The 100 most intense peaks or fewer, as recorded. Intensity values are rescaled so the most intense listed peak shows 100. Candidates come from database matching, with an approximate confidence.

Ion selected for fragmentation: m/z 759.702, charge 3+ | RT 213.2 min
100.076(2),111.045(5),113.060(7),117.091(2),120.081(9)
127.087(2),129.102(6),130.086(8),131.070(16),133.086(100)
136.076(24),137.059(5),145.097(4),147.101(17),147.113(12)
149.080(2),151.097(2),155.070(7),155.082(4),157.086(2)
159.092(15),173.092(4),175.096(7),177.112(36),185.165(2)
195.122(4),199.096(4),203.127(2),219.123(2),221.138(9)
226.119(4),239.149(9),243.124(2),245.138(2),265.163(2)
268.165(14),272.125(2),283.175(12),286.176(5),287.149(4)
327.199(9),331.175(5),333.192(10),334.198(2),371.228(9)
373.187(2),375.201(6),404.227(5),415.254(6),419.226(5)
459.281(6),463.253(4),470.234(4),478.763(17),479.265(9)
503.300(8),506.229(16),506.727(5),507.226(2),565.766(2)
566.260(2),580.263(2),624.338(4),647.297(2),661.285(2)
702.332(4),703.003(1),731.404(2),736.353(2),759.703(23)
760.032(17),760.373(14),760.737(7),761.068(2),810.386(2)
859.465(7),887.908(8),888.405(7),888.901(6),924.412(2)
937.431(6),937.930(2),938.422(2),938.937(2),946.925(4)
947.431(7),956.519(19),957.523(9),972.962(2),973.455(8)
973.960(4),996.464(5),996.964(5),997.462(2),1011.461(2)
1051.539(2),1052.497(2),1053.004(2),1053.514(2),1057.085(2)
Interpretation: ATLVC(+57.02)LISDFYPGAVEVAWK and a calcium ion in place of two protons (+37.947 Da), position not fixed by the fragments
Estimated confidence: high
Neutral mass: 2276.084 Da
Peaks accounted for: Imm-F 120.081, y1-18 129.102, y1-17 130.086, Imm-Y 136.076, a2 145.097, y1 147.113, b2-18 155.082, Imm-W 159.092, b2 173.092, int(PGA) 226.119, b3-18 268.165, b3 286.176, y2 333.192, y2 M+1 334.198, int(LVC(+57.02)) 373.187, y3 404.227, y9^2+ 478.763, y9^2+ M+1 479.265, y4 503.300, y6 731.404, parent^3+ 759.703, parent^3+ M+1 760.032, parent^3+ M+2 760.373, y8 859.465, y16^2+ 946.925, y16^2+ M+1 947.431, y9 956.519, y9 M+1 957.523, y17^2+ 996.464, y17^2+ M+1 996.964, y17^2+ M+2 997.462

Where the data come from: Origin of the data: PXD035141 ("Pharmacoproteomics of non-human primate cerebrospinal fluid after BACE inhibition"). Organism: Macaca mulatta. Experimental condition: material: cerebrospinal fluid. enzyme=trypsin. The peptide ions were fragmented by HCD; the mass spectrometer was Q Exactive.